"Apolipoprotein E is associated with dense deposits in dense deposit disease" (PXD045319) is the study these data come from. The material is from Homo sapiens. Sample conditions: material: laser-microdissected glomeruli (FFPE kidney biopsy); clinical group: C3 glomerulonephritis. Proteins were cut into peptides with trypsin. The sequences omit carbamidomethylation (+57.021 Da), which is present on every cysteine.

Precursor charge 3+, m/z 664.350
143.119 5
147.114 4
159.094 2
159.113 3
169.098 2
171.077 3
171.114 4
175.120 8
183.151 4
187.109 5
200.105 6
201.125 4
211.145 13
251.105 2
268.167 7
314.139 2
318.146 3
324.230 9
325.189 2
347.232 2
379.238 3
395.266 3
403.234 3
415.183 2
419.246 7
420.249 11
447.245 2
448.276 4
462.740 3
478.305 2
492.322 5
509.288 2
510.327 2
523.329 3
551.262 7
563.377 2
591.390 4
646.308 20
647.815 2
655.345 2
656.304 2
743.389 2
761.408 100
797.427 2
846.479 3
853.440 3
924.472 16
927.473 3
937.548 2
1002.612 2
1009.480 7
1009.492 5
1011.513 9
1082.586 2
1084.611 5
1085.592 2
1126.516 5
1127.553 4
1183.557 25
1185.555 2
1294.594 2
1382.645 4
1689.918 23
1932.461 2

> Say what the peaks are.
147.114: y1+ +K
347.232: y3+ +TV
448.276: y4+ +T
761.408: y7+ +PSE
924.472: y8+ +Y
462.740: y8++
1011.513: y9+ +S
1183.557: y11+ +GN[Deamidated]
656.304: y12++ +Q
1382.645: y13+ +A
853.440: y16++ +PLI
187.109: b2+ +VS
743.389: y7-H2O+
1294.594: y12-NH3+
169.098: b2-H2O+
268.167: b3-H2O+
478.305: b5-H2O+
591.390: b6-H2O+
159.113: a2+
183.151: PL-CO internal
200.105: AQ internal
201.125: TV internal
211.145: PL internal
251.105: SY internal
314.139: PSE internal
324.230: PLI internal
395.266: PLIA internal
415.183: PSET internal
523.329: PLIAQ internal

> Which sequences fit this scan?
VSVPLIAQGN[Deamidated]SYPSETTVK (secure, 98%)

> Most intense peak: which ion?
The peak at m/z 761.408 is the ion y7+, which here means the last 7 residues (PSETTVK), charge 1+.

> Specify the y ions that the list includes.
y1, y3, y4, y7, y8, y9, y11, y12, y13 and y16.